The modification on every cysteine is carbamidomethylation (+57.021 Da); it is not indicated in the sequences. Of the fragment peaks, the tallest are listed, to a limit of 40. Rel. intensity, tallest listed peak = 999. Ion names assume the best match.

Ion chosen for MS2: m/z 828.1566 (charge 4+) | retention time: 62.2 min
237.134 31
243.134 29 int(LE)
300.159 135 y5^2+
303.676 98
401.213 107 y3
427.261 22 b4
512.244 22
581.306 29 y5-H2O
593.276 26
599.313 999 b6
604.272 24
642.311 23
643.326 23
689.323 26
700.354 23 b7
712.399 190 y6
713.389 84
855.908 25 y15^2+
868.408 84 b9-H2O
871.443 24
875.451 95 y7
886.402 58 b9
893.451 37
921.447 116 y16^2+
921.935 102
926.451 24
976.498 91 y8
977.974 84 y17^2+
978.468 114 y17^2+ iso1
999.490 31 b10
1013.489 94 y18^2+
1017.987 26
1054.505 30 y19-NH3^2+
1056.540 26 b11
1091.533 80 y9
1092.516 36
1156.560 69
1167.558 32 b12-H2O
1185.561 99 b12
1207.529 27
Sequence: LALEGDTGELGEVAIMNLADALDTYIPTPER with a sodium ion in place of a proton (+21.982 Da) (unlocalised) (90%)

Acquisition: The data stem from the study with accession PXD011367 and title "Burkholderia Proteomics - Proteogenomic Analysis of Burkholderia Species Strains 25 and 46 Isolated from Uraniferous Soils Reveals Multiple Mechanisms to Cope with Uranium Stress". Sampled organism(s): Burkholderia sp. H5.7(2011). Sample conditions: strain: SRS-46; genome: SAMN08567954; material: cells; treatment: untreated (no uranium); dose: 0 µM uranium; time: 1 day; medium: 4 M medium with 0.04% yeast extract. Proteins were digested with trypsin. Mass spectrometer used: Q Exactive.